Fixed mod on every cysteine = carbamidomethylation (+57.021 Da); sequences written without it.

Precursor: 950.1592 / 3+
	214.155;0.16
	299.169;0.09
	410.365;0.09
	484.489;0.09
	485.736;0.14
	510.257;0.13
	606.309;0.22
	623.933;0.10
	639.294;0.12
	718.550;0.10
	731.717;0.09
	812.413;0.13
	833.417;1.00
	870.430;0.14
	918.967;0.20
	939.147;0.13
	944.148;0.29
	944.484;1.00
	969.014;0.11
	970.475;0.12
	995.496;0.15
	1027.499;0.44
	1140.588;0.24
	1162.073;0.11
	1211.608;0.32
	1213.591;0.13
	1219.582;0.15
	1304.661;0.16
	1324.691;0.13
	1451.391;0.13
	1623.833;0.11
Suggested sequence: QLGIDEEKVNVNGGAIALGHPLGCTGTK
How sure: 0.90
Modifications: only the fixed ones
Elemental formula: C121H202N36O41S
Monoisotopic mass: 2847.4549 Da
Explained intensity: 79%
Backbone bonds with an ion: 9 of 27
Taxon: Bacillus atrophaeus
Precursor neutral mass: 2847.456 Da
Stretches of unproven order: Q1-G3, I4-V9, N10-V11, N12-A15, P21-K28
Identified fragments:
214.155  a2
299.169  b3
485.736  y9^2
510.257  b5-NH3
606.309  y12^2
639.294  b6-NH3
812.413  y17^2
833.417  y8
918.967  y19^2
944.148  parent-H2O^3
944.484  parent-NH3^3
970.475  y9
995.496  b9-NH3
1027.499  y10
1140.588  y11
1211.608  y12
1213.591  b24-NH3^2
1324.691  y13
1623.833  y17

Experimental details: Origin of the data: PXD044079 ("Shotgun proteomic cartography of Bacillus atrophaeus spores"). The origin of the sample is Bacillus atrophaeus ATCC 9372. The proteins underwent trypsin digestion. The spectra were recorded on Q Exactive HF.